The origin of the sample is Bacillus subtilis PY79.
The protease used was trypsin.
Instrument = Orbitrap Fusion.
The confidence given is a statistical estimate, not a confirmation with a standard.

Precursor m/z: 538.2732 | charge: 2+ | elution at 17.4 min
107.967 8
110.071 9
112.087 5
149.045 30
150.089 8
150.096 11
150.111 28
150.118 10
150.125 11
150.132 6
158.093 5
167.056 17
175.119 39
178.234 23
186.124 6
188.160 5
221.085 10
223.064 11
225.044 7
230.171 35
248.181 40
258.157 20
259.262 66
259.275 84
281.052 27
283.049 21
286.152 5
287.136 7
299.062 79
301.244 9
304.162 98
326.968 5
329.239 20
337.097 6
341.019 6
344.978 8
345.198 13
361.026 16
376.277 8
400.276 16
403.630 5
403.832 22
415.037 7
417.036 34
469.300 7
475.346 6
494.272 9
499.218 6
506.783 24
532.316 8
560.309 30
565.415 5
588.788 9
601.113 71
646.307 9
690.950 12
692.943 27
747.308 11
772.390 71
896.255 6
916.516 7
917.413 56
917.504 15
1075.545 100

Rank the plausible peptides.
[TMT6plex]-VAC[Carbamidomethyl]PDER
Confidence: near certain

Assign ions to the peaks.
imm R-NH3 at 112.087 | y1-NH3+ at 158.093 | y1+ at 175.119 | tag ion at 230.171 | y2-H2O+ at 286.152 | y2-NH3+ at 287.136 | a1+ at 301.244 | y2+ at 304.162 | b1+ at 329.239 | b2+ at 400.276 | y4-NH3+ at 499.218 | a3+ at 532.316 | b3+ at 560.309 | y6+ at 747.308 | b5+ at 772.390 | parent+ at 1075.545

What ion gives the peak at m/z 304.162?
The signal at m/z 304.162 corresponds to y2+, namely the last 2 residues (ER), charge 1+.

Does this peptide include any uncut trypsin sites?
No missed sites.